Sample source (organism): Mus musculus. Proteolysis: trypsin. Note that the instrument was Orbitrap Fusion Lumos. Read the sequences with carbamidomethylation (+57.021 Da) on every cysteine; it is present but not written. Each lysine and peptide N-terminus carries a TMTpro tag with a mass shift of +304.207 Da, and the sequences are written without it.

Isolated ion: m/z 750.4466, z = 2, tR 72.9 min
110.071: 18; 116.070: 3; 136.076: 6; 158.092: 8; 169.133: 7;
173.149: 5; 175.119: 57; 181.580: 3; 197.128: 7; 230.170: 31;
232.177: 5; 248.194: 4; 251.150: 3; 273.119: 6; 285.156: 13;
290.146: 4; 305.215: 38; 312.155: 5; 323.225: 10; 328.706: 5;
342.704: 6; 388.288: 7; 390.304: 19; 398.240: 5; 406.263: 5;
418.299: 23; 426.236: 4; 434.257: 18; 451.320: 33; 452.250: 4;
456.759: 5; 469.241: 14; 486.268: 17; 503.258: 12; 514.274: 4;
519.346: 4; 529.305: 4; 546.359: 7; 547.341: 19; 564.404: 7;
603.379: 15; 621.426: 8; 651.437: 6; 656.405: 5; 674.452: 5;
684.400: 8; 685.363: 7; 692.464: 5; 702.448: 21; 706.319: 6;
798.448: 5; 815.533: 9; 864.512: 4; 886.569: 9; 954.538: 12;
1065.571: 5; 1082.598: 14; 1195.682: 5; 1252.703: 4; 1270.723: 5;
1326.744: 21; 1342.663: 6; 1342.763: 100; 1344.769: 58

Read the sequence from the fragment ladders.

A precursor at m/z 750.4466 with charge 2+ means a neutral mass of 1498.879 Da.

y ions read from the C-terminal end; the starting point is water plus a proton (19.018):
y1 175.119: +156.101 = R
y2 290.146: +115.027 = D
y4 486.268: +196.122 = tentatively P + V, order unknown
y6 685.363: +199.095 = tentatively A + Q, order unknown
y7 798.448: +113.085 = L/I
y 954.538: +156.090 = tentatively R, or G + V, order unknown
y 1082.598: +128.060 = Q
Subtract the last y ion from the whole peptide (MH+): 417.29 = L/I with the terminal +304.21

b ladder as read from the N-terminus, with a proton (1.007) as the base:
b1 418.299: +417.292 = L/I with the terminal +304.21
b2 546.359: +128.060 = Q
b3 603.379: +57.020 = G
b4 702.448: +99.069 = V
b5 815.533: +113.085 = L/I
b6 886.569: +71.036 = A

b 886.569 plus y 486.268 differs from the neutral mass plus two protons by 128.06 = Q

Result: LQGVLAQ[196.122 Da]DR, incomplete where a mass is shown. I and L are not distinguished.

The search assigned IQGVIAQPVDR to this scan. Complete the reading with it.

PV accounts for the 196.122 gap (calc. 196.121).
Its calculated mass is 1498.879 Da, and the precursor gives 1498.879.

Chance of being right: 99%
Peak labels: 175.119: y1, 305.215: tag ion, 418.299: b1, 702.448: b4, 390.304: a1, 486.268: y4, 603.379: b3, 469.241: y4-NH3, 1082.598: y10, 285.156: QGV internal, 954.538: y9, 886.569: b6, 815.533: b5, 158.092: y1-NH3, 546.359: b2, 685.363: y6, 273.119: y2-NH3, 674.452: a4, 798.448: y7, 312.155: PVD internal, 398.240: QGVI internal, 1065.571: y10-NH3, 290.146: y2